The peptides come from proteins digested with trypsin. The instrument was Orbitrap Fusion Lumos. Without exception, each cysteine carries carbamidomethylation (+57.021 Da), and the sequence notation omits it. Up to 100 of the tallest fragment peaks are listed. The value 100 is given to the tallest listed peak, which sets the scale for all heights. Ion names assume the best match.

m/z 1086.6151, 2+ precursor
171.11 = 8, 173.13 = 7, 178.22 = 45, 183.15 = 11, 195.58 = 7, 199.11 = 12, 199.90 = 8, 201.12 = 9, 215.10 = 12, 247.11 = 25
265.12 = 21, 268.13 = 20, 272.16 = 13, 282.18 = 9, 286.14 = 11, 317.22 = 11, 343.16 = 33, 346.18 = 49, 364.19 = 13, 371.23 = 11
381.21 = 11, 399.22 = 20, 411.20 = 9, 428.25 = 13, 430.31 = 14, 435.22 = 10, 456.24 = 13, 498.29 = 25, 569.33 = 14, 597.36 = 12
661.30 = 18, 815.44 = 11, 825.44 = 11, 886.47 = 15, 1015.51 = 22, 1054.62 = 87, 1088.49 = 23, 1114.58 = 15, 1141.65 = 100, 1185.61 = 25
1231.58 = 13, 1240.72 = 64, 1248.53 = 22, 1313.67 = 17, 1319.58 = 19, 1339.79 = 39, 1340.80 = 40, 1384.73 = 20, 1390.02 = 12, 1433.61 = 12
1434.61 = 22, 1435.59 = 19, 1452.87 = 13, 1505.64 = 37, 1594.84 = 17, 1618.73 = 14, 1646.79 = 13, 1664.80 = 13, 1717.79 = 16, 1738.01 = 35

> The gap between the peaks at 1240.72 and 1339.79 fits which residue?
Peak-to-peak difference 99.07; matches valine (V), residue mass 99.07.

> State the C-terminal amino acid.
It is lysine (K).

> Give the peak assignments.
y3 at 317.22; y10 at 1054.62; y11 at 1141.65; y12 at 1240.72; y13 at 1339.79; y14 at 1452.87; y17 at 1738.01; b2 at 265.12; b3 at 364.19; b4 at 435.22; b2-H2O at 247.11; b3-H2O at 346.18; b8-H2O at 815.44; PTS-H2O internal at 268.13; TVA internal at 272.16; PTS internal at 286.14; PTSL internal at 399.22; PTSLV internal at 498.29; PTSLVV internal at 597.36; y13 isotope at 1340.80

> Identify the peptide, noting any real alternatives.
YTVAPTSLVVSPGQQTLLGLK (99%)

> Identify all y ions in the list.
y3, y10, y11, y12, y13, y14 and y17.

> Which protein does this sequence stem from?
Transmembrane protein 209 (TMEM209, Q96SK2), residues 88 to 108.

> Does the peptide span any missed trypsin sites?
It has none.